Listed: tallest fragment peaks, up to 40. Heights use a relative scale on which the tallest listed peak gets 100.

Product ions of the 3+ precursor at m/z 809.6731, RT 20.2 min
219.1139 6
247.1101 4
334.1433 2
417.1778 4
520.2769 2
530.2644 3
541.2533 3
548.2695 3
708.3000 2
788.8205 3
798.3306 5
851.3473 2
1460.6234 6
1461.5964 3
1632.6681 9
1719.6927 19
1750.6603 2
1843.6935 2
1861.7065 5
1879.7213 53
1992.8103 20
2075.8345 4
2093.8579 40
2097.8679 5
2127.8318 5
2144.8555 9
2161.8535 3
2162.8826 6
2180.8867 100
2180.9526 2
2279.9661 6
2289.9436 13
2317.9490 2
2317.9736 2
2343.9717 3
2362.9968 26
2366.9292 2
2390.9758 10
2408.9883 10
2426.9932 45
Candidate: M[+15.9949]VSTLC[+57.0215]SGDVC[+57.0215]QC[+57.0215]SERPC[+57.0215]HK - highly likely, 90%
Mods: oxidation on M1, carbamidomethylation on C6, carbamidomethylation on C11, carbamidomethylation on C13 and carbamidomethylation on C18; Chemical formula: C93H155N31O35S5; Theoretical neutral mass: 2425.9905 Da; Mass error: +2.9 ppm; Share of listed intensity explained: 76%; Backbone bonds with an ion: 9 of 19
Interpreted peaks:
219.1139 6 a2
247.1101 4 b2
334.1433 2 b3
417.1778 4 b4-H2O
520.2769 2 a5
530.2644 3 b5-H2O
541.2533 3 y4
548.2695 3 b5
708.3000 2 b6
788.8205 3 ?
798.3306 5 ?
851.3473 2 y14-H2O(2+)
1460.6234 6 y11
1461.5964 3 ?
1632.6681 9 y13
1719.6927 19 y14
1750.6603 2 ?
1843.6935 2 ?
1861.7065 5 y15-H2O
1879.7213 53 y15
1992.8103 20 y16
2075.8345 4 y17-H2O
2093.8579 40 y17
2097.8679 5 ?
2127.8318 5 ?
2144.8555 9 ?
2161.8535 3 ?
2162.8826 6 y18-H2O
2180.8867 100 y18
2180.9526 2 ?
2279.9661 6 y19
2289.9436 13 ?
2317.9490 2 ?
2317.9736 2 ?
2343.9717 3 ?
2362.9968 26 ?
2366.9292 2 ?
2390.9758 10 ?
2408.9883 10 ?
2426.9932 45 precursor

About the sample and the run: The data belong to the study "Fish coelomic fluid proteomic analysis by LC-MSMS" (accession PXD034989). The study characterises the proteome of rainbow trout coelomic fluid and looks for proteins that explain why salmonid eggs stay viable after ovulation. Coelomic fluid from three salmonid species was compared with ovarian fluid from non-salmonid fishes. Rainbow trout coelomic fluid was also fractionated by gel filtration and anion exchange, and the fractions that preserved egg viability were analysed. The proteins had been digested by trypsin. For these measurements the instrument was timsTOF Pro.